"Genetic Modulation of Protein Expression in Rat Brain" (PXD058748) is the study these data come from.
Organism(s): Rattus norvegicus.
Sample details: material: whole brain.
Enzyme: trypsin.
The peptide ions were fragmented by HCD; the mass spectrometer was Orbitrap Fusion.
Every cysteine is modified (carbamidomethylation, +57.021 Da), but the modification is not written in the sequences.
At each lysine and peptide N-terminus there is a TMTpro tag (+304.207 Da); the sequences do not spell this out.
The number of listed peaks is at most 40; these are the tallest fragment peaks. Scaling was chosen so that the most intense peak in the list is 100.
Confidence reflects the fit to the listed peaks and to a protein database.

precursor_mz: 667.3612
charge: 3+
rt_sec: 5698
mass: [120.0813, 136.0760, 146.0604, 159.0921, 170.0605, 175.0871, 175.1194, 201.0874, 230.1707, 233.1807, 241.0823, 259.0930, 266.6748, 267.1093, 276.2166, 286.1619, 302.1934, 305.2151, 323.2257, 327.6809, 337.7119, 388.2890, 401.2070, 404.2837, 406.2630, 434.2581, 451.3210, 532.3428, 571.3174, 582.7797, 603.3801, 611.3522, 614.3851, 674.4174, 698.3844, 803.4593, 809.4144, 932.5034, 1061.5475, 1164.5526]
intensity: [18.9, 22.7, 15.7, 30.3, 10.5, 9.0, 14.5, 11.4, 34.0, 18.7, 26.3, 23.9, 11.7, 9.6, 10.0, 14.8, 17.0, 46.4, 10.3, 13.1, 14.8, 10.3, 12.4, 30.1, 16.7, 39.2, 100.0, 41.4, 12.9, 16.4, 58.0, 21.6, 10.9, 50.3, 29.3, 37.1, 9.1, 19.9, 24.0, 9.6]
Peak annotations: 451.3210 = y1 +K, 611.3522 = y2 +C, 698.3844 = y3 +S, 404.2837 = b1 +V, 532.3428 = b2 +Q, 603.3801 = b3 +A, 674.4174 = b4 +A, 803.4593 = b5 +E, 932.5034 = b6 +E, 1061.5475 = b7 +E, 809.4144 = y4-NH3, 201.0874 = int AE, 241.0823 = int EE-H2O, 259.0930 = int EE, 305.2151 = intact tag
What it could be:
- VQAAEEELQSCK (firm)
Modifications: only the fixed ones
Formula: C72[13C]14H144N18[15N]4O29S
Calculated monoisotopic mass: 1999.0541 Da
Cleavages seen: 10 of 11
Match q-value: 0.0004
Precursor neutral mass: 1999.062 Da
Residues the ladder does not order: L8-Q9